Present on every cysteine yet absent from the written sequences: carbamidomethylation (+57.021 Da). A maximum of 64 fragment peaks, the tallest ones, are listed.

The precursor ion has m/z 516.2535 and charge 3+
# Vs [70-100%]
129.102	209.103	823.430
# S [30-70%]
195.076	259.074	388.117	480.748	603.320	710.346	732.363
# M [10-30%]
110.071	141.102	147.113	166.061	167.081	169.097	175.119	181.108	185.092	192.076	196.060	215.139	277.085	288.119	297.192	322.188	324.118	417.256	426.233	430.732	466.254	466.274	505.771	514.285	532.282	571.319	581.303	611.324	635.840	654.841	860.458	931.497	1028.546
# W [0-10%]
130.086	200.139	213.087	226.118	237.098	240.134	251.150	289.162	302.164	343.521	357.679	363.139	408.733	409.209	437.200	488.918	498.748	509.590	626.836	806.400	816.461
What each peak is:
175.119	y1
289.162	y2
417.256	y3
532.282	y4
603.320	y5
302.164	y5++
732.363	y6
860.458	y7
430.732	y7++
931.497	y8
466.254	y8++
1028.546	y9
571.319	y10++
635.840	y11++
277.085	b2
357.679	y6-H2O++
505.771	y9-H2O++
626.836	y11-H2O++
213.087	b2-CH4SO
259.074	b2-H2O
388.117	b3-H2O
297.192	PAK internal
426.233	PAKE internal
Putative peptide: EM[+15.9949]ELPAKEADKNR 0.99
Mods: oxidation on M2; Formula: C63H107N19O24S; Precursor error: -4.5 ppm; Explained intensity: 37%; Backbone bonds with an ion: 11 of 12; From protein: Plectin (PLEC, Q15149); Location: 463-475; Observed mass: 1545.739 Da; Residues the ladder does not order: E1-M2

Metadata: The sample was taken from Homo sapiens. Experimental condition: clinical group: histologically normal; time: adult; material: frontal cortex; extract: basic reversed-phase peptide fractionation; method: basic reversed-phase fractionation, LTQ Orbitrap Elite; fraction: 06. Digestion protease: trypsin. The spectra were recorded with HCD fragmentation.